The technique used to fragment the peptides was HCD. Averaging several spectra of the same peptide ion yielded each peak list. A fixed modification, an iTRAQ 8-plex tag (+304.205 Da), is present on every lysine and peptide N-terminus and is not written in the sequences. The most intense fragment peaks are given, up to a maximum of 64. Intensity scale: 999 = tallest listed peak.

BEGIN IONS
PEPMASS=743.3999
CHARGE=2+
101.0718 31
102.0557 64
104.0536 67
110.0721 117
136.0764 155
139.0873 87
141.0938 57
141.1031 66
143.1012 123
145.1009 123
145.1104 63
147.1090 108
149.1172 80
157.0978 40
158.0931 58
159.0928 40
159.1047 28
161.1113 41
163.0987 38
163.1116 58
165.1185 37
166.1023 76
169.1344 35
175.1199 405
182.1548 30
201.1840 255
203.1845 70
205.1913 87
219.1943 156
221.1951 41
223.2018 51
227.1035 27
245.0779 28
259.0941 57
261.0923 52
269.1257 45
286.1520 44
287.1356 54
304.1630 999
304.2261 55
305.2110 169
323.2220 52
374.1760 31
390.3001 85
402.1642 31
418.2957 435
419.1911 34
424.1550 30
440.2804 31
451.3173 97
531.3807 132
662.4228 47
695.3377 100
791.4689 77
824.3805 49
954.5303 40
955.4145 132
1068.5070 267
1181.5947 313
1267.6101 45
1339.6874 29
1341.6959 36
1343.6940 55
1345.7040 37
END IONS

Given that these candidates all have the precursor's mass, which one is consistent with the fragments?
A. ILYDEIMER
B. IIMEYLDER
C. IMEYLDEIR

Best fit: B
Counting the matched b and y ions gives 6 for A, 12 for B and 4 for C.

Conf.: very strong
Assignments: y1 = 175.1199, y2 = 304.1630, y3 = 419.1911, y5 = 695.3377, y6 = 824.3805, y7 = 955.4145, y8 = 1068.5070, b1 = 418.2957, b2 = 531.3807, b3 = 662.4228, b4 = 791.4689, b5 = 954.5303, y1-17 = 158.0931, y2-18 = 286.1520, y2-17 = 287.1356, y3-17 = 402.1642, a1 = 390.3001, internal-DE = 245.0779, internal-ME = 261.0923, internal-IME = 374.1760, internal-MEY = 424.1550, Imm-E = 102.0557, Imm-M = 104.0536, Imm-Y = 136.0764, tag ion = 305.2110